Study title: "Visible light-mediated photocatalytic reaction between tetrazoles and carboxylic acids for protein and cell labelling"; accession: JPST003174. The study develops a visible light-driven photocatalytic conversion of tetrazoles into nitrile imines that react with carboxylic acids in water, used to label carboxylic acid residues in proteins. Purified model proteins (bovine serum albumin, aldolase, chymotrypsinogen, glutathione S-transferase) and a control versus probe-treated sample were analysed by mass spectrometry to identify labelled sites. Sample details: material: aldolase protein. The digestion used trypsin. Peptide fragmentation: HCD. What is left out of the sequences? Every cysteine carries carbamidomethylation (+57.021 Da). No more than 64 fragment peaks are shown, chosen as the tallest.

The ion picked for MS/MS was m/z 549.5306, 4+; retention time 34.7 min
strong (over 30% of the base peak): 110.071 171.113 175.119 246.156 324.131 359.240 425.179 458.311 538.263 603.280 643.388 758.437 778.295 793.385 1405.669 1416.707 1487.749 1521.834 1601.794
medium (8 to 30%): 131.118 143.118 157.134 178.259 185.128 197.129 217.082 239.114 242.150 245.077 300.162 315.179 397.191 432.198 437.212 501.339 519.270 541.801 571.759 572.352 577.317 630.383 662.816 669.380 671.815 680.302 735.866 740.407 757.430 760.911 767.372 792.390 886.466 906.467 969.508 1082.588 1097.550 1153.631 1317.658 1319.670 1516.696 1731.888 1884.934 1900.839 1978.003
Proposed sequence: unknown